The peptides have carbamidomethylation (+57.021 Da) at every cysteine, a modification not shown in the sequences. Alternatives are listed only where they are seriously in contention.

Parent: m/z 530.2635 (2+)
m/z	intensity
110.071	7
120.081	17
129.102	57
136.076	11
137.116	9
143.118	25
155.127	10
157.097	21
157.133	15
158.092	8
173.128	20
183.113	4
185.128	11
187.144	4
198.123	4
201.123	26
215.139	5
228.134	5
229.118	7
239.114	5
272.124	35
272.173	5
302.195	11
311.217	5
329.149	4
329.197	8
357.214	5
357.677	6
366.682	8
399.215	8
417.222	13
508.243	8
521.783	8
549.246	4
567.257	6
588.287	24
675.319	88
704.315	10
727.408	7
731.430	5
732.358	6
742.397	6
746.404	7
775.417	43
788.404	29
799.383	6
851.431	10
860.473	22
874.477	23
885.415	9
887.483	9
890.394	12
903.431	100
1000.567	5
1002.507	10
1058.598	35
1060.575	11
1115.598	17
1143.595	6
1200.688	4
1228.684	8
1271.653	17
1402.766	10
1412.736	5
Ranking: {"GVDLSGNDFK(+8.01)": "almost certain"}
Theoretical neutral mass: 1058.5124 Da
Error: +0.1 ppm
Cleavages seen: 8 of 9
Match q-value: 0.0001
Protein's organism: Homo sapiens
Observed mass: 1058.512 Da
Order taken from the database: G6-N7
Assigned peaks:
155.13,y1
302.20,y2
417.22,y3
588.29,y5
675.32,y6
788.40,y7
903.43,y8
1002.51,y9
157.10,b2
272.12,b3
137.12,y1-H2O
399.22,y3-H2O
885.42,y8-H2O
129.10,a2
173.13,internal LS-CO
183.11,internal LS-H2O
201.12,internal LS
229.12,internal DL
120.08,immonium F

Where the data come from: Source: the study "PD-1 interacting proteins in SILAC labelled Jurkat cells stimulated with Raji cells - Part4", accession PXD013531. Origin (species): Homo sapiens. The sample: strain: Jurkat T cells with heavy-labelled Raji B cells; material: PD-1-OST affinity-purified complexes from cell lysate; extract: Strep-Tactin affinity purification. Digestion was done with trypsin. Instrument = Orbitrap Fusion Lumos. Multiply charged fragments may be listed at their singly charged m/z, since the data were charge-deconvoluted.